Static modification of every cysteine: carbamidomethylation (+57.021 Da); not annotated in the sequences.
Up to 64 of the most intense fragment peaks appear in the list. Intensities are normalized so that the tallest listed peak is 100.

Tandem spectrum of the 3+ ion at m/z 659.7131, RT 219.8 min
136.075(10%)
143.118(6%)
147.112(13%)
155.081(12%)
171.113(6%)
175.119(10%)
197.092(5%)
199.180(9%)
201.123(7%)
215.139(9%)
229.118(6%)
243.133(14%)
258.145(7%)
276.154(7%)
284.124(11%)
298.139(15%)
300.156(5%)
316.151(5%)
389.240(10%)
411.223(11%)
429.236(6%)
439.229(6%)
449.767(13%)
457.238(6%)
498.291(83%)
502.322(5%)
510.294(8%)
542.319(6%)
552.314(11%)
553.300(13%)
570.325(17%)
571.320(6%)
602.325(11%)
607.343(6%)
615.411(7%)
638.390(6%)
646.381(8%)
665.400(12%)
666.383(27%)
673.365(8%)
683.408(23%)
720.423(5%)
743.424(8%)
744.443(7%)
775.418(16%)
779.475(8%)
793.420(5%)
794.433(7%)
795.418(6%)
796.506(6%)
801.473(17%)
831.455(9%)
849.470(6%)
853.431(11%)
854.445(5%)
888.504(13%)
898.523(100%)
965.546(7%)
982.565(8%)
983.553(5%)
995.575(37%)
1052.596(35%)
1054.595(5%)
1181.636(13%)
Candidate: IGLNTALLEGPPGELLIEK
How sure: very high, 99%
Formula: C90H153N21O28 | Precursor mass error: -1.0 ppm | Share of listed intensity explained: 68% | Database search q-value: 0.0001 | Neutral mass: 1976.117 Da | Stretches of unproven order: I1-G2, L3-A6
Assigned peaks:
  898.523 y8+
  498.291 y9++
  995.575 y9+
  1052.596 y10+
  666.383 b7-NH3+
  683.408 b7+
  801.473 y7+
  570.325 b6+
  243.133 internal LE
  449.767 y8++
  553.300 b6-NH3+
  1181.636 y11+
  147.112 y1+
  155.081 internal GP
  665.400 b7-H2O+
  552.314 b6-H2O+
  284.124 internal EGP
  389.240 y3+
  215.139 internal LE-CO
  510.294 internal PGELL
  982.565 b10+
  779.475 b8-NH3+
  258.145 y2-H2O+
  615.411 y5+
  744.443 y6+
  276.154 y2+
  171.113 b2+
  143.118 a2+
  607.343 internal PPGELL
  300.156 internal LEG
  502.322 y4+

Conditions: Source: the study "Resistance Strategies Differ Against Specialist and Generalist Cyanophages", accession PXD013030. The digesting enzyme was trypsin. Fragmentation: HCD; instrument: Q Exactive.